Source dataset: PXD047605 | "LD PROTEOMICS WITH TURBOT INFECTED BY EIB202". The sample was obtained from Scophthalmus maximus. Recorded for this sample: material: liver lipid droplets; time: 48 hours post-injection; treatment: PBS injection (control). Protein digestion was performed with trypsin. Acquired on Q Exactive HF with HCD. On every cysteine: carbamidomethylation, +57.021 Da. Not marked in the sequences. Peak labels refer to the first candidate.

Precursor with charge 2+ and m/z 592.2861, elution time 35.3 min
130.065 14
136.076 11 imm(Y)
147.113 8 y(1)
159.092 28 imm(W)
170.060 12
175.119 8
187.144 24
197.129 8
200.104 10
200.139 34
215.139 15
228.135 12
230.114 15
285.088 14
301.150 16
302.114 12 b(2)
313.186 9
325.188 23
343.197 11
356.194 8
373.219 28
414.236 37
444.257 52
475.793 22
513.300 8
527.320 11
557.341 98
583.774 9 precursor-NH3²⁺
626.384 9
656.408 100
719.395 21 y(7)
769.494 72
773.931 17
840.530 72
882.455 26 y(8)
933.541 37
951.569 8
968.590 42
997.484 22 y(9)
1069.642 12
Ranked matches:
* WDYGSLSEVK: 90%
Modifications: none; Monoisotopic mass: 1182.5557 Da; Mass error: +1.6 ppm; Intensity explained: 14%; Backbone bonds with an ion: 4 of 9; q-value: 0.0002
Another precursor seems to contribute: ITQALVLAPTR/2 at m/z 591.86, with 175.119 y(1); 215.139 b(2); 343.197 b(3); 373.219 y(3); 414.236 b(4); 444.257 y(4); 527.320 b(5); 557.341 y(5); 626.384 b(6); 656.408 y(6); 769.494 y(7); 840.530 y(8); 968.590 y(9); 1069.642 y(10)